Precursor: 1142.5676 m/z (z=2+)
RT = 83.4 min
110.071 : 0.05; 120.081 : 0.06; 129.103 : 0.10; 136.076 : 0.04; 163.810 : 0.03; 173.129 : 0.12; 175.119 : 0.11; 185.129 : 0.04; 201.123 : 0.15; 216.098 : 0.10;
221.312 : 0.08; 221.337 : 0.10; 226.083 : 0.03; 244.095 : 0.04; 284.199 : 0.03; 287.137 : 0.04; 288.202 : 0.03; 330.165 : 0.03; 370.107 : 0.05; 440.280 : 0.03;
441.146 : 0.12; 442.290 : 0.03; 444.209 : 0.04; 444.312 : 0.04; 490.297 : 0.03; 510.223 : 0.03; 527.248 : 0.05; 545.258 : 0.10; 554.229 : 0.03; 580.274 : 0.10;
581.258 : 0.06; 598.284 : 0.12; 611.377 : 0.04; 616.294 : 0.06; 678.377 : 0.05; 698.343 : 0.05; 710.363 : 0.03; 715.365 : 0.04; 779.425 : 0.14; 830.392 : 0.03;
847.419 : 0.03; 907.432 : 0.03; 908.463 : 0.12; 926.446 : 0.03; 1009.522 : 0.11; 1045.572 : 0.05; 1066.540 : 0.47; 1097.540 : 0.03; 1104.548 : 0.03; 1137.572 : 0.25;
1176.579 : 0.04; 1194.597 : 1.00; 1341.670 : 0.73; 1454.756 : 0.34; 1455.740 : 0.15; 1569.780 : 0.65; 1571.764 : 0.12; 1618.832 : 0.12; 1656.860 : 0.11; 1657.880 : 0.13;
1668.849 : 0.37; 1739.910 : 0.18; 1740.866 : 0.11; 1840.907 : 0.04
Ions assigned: 175.119 y1, 288.202 y2, 490.297 y4, 678.377 y6, 779.425 y7, 908.463 y8, 1009.522 y9, 1066.540 y10, 1137.572 y11, 1194.597 y12, 1341.670 y13, 1454.756 y14, 1569.780 y15, 1668.849 y16, 1739.910 y17, 1840.907 y18, 201.123 b2, 330.165 b3, 444.209 b4, 545.258 b5, 616.294 b6, 715.365 b7, 830.392 b8, 1176.579 y12-H2O, 527.248 b5-H2O, 598.284 b6-H2O, 698.343 b7-NH3, 926.446 b9-NH3, 173.129 a2, 216.098 internal-NT, 226.083 internal-EN-H2O, 244.095 internal-EN, 287.137 internal-NTA, 120.081 immonium F
Assignment: SLENTAVDLFGAGTETTSTTLR
Match probability: 99%
PTMs: none
Formula: C96H158N26O38
Calculated mass: 2283.1230 Da
Precursor mass error: -1.0 ppm
Explained intensity: 75%
Neutral mass: 2283.121 Da
Residues whose order the peaks leave open: S1-L2, T17-S18

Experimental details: The biological material was derived from Homo sapiens. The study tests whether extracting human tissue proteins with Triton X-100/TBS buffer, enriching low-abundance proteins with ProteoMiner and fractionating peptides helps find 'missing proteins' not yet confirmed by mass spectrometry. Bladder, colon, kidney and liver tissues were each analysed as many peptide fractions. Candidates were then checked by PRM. Sample details: material: liver tissue; method: LC-MS/MS, Q Exactive HF. Acquired with HCD fragmentation.